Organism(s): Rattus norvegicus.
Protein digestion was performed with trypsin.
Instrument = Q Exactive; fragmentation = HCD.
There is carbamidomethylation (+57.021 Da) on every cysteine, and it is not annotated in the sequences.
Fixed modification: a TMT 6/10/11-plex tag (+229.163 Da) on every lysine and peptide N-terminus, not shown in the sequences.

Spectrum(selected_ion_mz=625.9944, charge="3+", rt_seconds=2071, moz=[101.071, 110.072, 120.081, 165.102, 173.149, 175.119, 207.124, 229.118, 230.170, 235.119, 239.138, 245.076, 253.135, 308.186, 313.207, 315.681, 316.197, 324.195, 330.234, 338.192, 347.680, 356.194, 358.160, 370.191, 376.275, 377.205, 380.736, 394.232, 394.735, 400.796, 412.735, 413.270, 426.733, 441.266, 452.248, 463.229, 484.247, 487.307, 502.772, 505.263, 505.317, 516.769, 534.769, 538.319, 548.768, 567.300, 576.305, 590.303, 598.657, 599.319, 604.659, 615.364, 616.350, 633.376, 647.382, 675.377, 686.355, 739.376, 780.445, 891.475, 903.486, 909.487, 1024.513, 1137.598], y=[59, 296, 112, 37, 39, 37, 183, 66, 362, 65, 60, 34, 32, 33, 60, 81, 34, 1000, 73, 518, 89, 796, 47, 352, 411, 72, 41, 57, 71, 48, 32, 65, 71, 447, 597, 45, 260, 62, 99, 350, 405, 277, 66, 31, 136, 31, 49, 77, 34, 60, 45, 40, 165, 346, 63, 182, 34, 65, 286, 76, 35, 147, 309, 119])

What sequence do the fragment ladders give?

The 3+ precursor at m/z 625.9944 corresponds to a neutral mass of 1874.961 Da.

Series: y; read from: C-terminus; start: water plus a proton (19.018):
y1 376.275: +357.257 = K(+229.16)
y2 505.317: +129.042 = E
y3 633.376: +128.059 = Q
y4 780.445: +147.069 = F
y5 909.487: +129.042 = E
y6 1024.513: +115.026 = D
y7 1137.598: +113.085 = L/I
Subtract the last y ion from the whole peptide (MH+): 738.37 = a gap, left open

b series, reading in from the N-terminus, initial value a proton (1.007):
b1 377.205: +376.198 = M(+15.99) with the terminal +229.16
b2 505.263: +128.058 = Q
b4 739.376: +234.113 = a gap consistent with A + Y, or F + S, or H + P

The steps fix M[+15.9949]Q[234.113 Da]LDEFQEK, where a mass stands for residues that they leave open. L = Leu or Ile.

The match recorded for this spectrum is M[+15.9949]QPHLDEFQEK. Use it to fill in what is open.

PH accounts for the 234.113 gap (calc. 234.112).
The whole peptide comes to 1874.960 Da, against 1874.961 measured.

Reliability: almost certain
Peaks accounted for: 441.27: b2-CH4SO | 376.28: y1 | 505.32: y2 | 230.17: cleaved tag | 370.19: b4 2+ | 505.26: b2 | 633.38: y3 | 1024.51: y6 | 110.07: immonium H | 780.45: y4 | 484.25: b6 2+ | 207.12: int. PH-CO | 675.38: b4-CH4SO | 616.35: y3-NH3 | 909.49: y5 | 548.77: b7 2+ | 1137.60: y7 | 120.08: immonium F | 891.48: y5-H2O | 377.21: b1 | 426.73: b5 2+ | 229.12: int. LD | 235.12: int. PH | 739.38: b4 | 487.31: y2-H2O | 101.07: immonium Q | 358.16: int. LDE | 604.66: parent-CH4SO 3+ | 463.23: int. PHLD | 615.36: y3-H2O | 903.49: b6-CH4SO | 245.08: int. DE | 686.36: y9 2+ | 308.19: y3-H2O 2+ | 538.32: b3-CH4SO